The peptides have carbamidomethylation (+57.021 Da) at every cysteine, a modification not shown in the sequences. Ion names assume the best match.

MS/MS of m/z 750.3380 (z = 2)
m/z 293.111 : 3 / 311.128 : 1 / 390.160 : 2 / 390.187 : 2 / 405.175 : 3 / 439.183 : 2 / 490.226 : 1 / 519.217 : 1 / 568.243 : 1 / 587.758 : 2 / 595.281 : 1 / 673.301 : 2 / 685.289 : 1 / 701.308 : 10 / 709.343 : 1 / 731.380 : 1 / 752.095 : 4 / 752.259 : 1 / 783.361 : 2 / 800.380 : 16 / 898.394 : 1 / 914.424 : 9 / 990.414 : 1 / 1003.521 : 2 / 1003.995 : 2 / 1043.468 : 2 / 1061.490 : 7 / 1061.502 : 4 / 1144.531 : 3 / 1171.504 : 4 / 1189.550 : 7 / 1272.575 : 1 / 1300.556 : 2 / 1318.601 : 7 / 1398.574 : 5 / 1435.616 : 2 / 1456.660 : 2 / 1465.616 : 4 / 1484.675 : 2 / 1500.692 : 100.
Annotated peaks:
ion	m/z
y2	311.128
y3	439.183
y9	1171.504
b5	701.308
b6	800.380
b7	914.424
b8	1061.490
b9	1189.550
b9++	595.281
b10	1318.601
y2-H2O	293.111
y4-H2O	568.243
b6-NH3	783.361
b8-H2O	1043.468
internal-FQE	405.175
Proposed sequence: NK[+86.0368]DQEVNFQEY
Chance of being right: 0.90
PTMs: hydroxyisobutyrylation on K2 | Elemental formula: C65H94N16O25 | Calculated mass: 1498.6576 Da | Mass error: +2.6 ppm | Matched intensity: 33% | Bond coverage: 7 of 10 | Specificity: one end was not made by the enzyme | Order not fixed by the main ion series: N1-K2, D3-E5

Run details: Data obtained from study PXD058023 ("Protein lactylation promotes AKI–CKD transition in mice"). Origin (species): Mus musculus. Sample conditions: material: kidney. Cleaved with trypsin. For these measurements the instrument was timsTOF Pro. Fragment m/z values are singly charged equivalents where a charge could be assigned, and as recorded otherwise.